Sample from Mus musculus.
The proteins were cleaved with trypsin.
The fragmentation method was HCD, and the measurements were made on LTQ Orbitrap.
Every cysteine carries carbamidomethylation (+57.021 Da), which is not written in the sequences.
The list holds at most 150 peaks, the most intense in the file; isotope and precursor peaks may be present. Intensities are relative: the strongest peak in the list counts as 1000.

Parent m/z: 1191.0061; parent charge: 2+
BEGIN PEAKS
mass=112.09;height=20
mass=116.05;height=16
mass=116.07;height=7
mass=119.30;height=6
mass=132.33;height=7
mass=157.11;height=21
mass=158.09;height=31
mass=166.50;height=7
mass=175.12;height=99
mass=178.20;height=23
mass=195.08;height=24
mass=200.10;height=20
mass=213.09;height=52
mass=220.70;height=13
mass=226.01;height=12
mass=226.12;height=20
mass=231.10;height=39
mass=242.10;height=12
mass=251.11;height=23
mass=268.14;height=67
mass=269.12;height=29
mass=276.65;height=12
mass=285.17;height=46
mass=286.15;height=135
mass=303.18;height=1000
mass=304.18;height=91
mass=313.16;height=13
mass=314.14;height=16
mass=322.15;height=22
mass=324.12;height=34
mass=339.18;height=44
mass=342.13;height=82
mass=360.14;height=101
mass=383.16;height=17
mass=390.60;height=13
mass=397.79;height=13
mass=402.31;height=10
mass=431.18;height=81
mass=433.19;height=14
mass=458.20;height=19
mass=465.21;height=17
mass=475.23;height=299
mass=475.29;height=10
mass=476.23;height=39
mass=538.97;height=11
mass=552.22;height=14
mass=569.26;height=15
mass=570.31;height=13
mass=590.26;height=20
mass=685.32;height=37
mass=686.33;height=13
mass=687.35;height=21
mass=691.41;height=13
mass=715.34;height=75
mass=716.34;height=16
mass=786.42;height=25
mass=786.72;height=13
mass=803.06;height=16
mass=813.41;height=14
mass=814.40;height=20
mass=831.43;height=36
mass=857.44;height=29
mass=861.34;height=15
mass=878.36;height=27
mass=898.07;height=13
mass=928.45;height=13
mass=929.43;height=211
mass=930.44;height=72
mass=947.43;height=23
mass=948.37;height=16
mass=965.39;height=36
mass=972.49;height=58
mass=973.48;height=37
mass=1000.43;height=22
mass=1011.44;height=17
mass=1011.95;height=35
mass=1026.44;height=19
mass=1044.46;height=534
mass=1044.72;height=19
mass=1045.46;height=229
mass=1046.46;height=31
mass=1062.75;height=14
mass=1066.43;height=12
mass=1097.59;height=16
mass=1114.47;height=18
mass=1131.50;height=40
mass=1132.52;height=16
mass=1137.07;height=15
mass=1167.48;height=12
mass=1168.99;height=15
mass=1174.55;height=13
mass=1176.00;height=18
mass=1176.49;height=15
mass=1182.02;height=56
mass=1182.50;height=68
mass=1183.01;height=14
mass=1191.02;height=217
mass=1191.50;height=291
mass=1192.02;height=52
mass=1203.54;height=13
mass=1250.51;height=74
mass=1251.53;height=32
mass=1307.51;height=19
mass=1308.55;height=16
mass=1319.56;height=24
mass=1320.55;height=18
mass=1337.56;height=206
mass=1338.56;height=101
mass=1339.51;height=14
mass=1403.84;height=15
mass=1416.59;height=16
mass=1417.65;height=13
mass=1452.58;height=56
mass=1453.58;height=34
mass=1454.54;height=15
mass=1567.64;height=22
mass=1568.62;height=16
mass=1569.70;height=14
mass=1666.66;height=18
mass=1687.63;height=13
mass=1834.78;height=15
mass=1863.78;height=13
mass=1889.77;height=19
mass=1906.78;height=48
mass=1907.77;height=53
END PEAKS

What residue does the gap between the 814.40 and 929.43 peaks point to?
A gap of 115.03 fits aspartate (D), residue mass 115.03.

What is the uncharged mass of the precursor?
By the relation M = (m/z − 1.00728) × 2, M is 2379.998 Da.

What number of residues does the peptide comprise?
23 residues.

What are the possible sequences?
{"(+42.01)-STEAQRVDDSPSTSGGSSDGDQR": "99%"}

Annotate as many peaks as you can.
112.09  immonium R-NH3
157.11  y1-H2O
158.09  y1-NH3
175.12  y1
200.10  int. AQ
213.09  b2-H2O
231.10  b2
285.17  y2-H2O
286.15  y2-NH3
303.18  y2
304.18  y2 isotope
342.13  b3-H2O
360.14  b3
431.18  b4
458.20  y4-NH3
475.23  y4
476.23  y4 isotope
590.26  y5
715.34  b6
716.34  b6 isotope
814.40  b7
861.34  y9-NH3
878.36  y9
929.43  b8
948.37  y10-NH3
965.39  y10
1011.44  y20 2+
1011.95  y20 2+ isotope
1026.44  b9-H2O
1044.46  b9
1045.46  b9 isotope
1046.46  b9 2nd isotope
1066.43  y11
1114.47  b10-NH3
1131.50  b10
1182.02  parent-H2O 2+
1182.50  parent-NH3 2+
1183.01  parent-NH3 2+ isotope
1250.51  y13
1319.56  y14-H2O
1320.55  y14-H2O isotope
1337.56  y14
1338.56  y14 isotope
1452.58  y15
1453.58  y15 isotope
1666.66  y17
1889.77  b19-NH3
1906.78  b19

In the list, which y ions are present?
y1, y2, y4, y5, y9, y10, y11, y13, y14, y15, y17 and y20.

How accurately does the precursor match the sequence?
The deviation from the calculated m/z of 1191.0078 is -1.4 ppm.

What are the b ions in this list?
b2, b3, b4, b6, b7, b8, b9, b10 and b19.

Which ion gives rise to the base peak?
m/z 303.18: y2, the last 2 residues (QR), charge 1+.